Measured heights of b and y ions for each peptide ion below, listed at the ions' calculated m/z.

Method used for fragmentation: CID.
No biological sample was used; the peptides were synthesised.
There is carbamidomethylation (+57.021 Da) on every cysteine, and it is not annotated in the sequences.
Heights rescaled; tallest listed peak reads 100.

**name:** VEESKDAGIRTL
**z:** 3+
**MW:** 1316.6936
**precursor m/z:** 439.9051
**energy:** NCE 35
132.102 (rel. 0.1) = y1
195.129 (rel. 0.1) = y3²⁺
229.118 (rel. 22.6) = b2
233.150 (rel. 0.5) = y2
251.671 (rel. 0.6) = y4²⁺
280.182 (rel. 1.2) = y5²⁺
287.148 (rel. 0.3) = b5²⁺
315.700 (rel. 0.6) = y6²⁺
344.661 (rel. 1.6) = b6²⁺
358.161 (rel. 1.9) = b3
373.214 (rel. 0.5) = y7²⁺
380.180 (rel. 3.9) = b7²⁺
389.251 (rel. 4.3) = y3
408.690 (rel. 0.8) = b8²⁺
445.193 (rel. 0.3) = b4
465.232 (rel. 0.5) = b9²⁺
480.777 (rel. 16.0) = y9²⁺
502.335 (rel. 2.7) = y4
543.283 (rel. 0.4) = b10²⁺
545.299 (rel. 100.0) = y10²⁺
559.356 (rel. 7.4) = y5
573.288 (rel. 0.5) = b5
593.807 (rel. 1.0) = b11²⁺
609.820 (rel. 34.8) = y11²⁺
630.393 (rel. 2.3) = y6
688.315 (rel. 0.6) = b6
745.420 (rel. 1.6) = y7
759.352 (rel. 0.6) = b7
816.373 (rel. 0.6) = b8
873.515 (rel. 0.1) = y8
960.547 (rel. 0.1) = y9

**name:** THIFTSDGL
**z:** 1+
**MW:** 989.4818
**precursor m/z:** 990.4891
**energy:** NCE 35
304.150 (rel. 0.8) = y3
352.198 (rel. 45.3) = b3
391.182 (rel. 3.5) = y4
492.230 (rel. 7.0) = y5
499.266 (rel. 30.9) = b4
600.314 (rel. 26.3) = b5
639.298 (rel. 26.0) = y6
687.346 (rel. 16.8) = b6
752.383 (rel. 26.3) = y7
802.373 (rel. 100.0) = b7
859.394 (rel. 46.0) = b8
889.441 (rel. 5.6) = y8

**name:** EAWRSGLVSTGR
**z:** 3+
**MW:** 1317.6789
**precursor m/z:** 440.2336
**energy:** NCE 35
167.098 (rel. 0.2) = y3²⁺
175.119 (rel. 1.5) = y1
201.087 (rel. 2.8) = b2
210.614 (rel. 5.5) = y4²⁺
232.140 (rel. 7.1) = y2
260.148 (rel. 31.8) = y5²⁺
272.137 (rel. 0.2) = b4²⁺
316.690 (rel. 3.6) = y6²⁺
333.188 (rel. 15.1) = y3
344.164 (rel. 0.5) = b6²⁺
345.201 (rel. 0.4) = y7²⁺
387.166 (rel. 0.9) = b3
400.706 (rel. 6.6) = b7²⁺
420.220 (rel. 100.0) = y4
450.240 (rel. 8.8) = b8²⁺
466.767 (rel. 2.0) = y9²⁺
493.756 (rel. 2.6) = b9²⁺
519.289 (rel. 36.2) = y5
543.267 (rel. 0.4) = b4
544.280 (rel. 1.0) = b10²⁺
559.807 (rel. 9.8) = y10²⁺
572.791 (rel. 0.6) = b11²⁺
595.325 (rel. 0.4) = y11²⁺
630.299 (rel. 0.2) = b5
632.373 (rel. 2.3) = y6
687.321 (rel. 0.3) = b6
689.394 (rel. 0.2) = y7
776.426 (rel. 0.4) = y8
800.405 (rel. 2.9) = b7
899.473 (rel. 0.2) = b8

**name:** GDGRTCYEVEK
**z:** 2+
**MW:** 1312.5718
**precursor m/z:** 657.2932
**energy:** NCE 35
230.077 (rel. 0.1) = b3
244.117 (rel. 0.1) = b5²⁺
276.155 (rel. 1.8) = y2
324.132 (rel. 0.1) = b6²⁺
334.169 (rel. 0.1) = y5²⁺
375.224 (rel. 2.8) = y3
386.178 (rel. 0.5) = b4
405.664 (rel. 0.1) = b7²⁺
414.184 (rel. 0.1) = y6²⁺
464.708 (rel. 0.2) = y7²⁺
470.185 (rel. 0.8) = b8²⁺
487.226 (rel. 0.4) = b5
504.266 (rel. 0.9) = y4
519.719 (rel. 0.9) = b9²⁺
542.758 (rel. 0.2) = y8²⁺
571.269 (rel. 100.0) = y9²⁺
584.240 (rel. 0.5) = b10²⁺
628.782 (rel. 0.2) = y10²⁺
667.330 (rel. 0.5) = y5
810.320 (rel. 1.5) = b7
827.360 (rel. 0.6) = y6
928.408 (rel. 1.3) = y7
939.362 (rel. 8.5) = b8
1038.431 (rel. 7.9) = b9
1084.509 (rel. 0.1) = y8
1141.531 (rel. 0.1) = y9
1167.474 (rel. 7.9) = b10